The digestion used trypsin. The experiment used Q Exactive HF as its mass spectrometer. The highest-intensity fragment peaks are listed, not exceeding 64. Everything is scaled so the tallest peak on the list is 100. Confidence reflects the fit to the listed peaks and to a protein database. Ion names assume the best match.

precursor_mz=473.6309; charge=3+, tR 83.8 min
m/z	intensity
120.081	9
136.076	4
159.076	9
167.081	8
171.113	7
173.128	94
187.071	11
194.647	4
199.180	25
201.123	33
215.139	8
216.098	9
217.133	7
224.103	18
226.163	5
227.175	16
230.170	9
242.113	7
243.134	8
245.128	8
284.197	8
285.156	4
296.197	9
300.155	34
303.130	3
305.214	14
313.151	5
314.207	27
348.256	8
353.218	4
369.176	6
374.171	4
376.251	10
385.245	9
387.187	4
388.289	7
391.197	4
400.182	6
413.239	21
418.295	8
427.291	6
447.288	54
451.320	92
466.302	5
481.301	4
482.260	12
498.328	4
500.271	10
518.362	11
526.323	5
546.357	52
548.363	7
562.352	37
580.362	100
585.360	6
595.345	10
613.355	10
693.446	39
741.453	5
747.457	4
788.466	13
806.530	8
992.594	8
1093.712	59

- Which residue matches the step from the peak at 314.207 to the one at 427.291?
  The step is 113.084; leucine or isoleucine (L/I) has residue mass 113.084 and matches it.

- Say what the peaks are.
  internal GE-CO (159.076), internal IG (171.113), a2 (173.128), internal GE (187.071), internal IL-CO (199.180), b2 (201.123), internal EI-CO (215.139), y1^2+ (226.163), internal IL (227.175), internal EI (243.134), internal LIG (284.197), b3-H2O (296.197), internal IGE (300.155), tag ion (305.214), b3 (314.207), internal LIGE (413.239), b4 (427.291), y1 (451.320), b5-H2O (466.302), y2-H2O (562.352), y2 (580.362), a6 (585.360), b6-H2O (595.345), b6 (613.355), y3 (693.446), y4 (806.530), y6 (992.594)

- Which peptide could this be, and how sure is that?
  SILIGEILEK(tmtpro), probability 99%